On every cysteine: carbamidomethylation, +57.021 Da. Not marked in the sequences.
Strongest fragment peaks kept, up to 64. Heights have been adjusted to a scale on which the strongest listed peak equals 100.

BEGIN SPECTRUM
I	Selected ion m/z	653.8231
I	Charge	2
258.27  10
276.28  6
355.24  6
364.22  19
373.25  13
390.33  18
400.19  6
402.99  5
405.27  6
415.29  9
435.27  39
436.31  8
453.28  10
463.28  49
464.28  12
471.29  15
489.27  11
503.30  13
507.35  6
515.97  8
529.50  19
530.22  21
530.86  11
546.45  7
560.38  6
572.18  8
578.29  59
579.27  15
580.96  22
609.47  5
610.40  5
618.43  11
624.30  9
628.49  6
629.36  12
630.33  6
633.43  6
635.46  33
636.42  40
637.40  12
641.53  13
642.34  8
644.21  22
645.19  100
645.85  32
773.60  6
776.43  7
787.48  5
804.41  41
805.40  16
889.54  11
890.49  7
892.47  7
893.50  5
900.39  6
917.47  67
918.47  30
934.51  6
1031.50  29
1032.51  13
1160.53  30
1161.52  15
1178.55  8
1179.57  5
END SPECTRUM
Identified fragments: a(2) = 258.27 | y(2) = 276.28 | y(3)-17 = 373.25 | y(3) = 390.33 | b(3) = 415.29 | y(4) = 503.30 | b(9)^2 = 580.96 | a(5) = 629.36 | y(5)-17 = 633.43 | p-18^2 = 645.19 | a(6) = 776.43 | b(6)-17 = 787.48 | b(6) = 804.41 | b(6) 13C = 805.40 | y(7) = 892.47 | y(7) 13C = 893.50 | b(7)-17 = 900.39 | b(7) = 917.47 | b(7) 13C = 918.47 | b(8) = 1031.50 | b(8) 13C = 1032.51 | b(9) = 1160.53 | b(9) 13C = 1161.52
Best hit: REENQFLNEK (99%)
Calculated mass: 1305.6313 Da; Mass error: +0.2 ppm; Bonds covered: 5 of 9; Residues whose order the peaks leave open: R1-E3, N4-F6

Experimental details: Taxonomy: Magallana gigas. Sample details: material: gill mitochondria; extract: phosphoprotein-enriched mitochondrial proteins. Digest: trypsin. Low-resolution MS/MS; allow 0.5 m/z on fragment masses.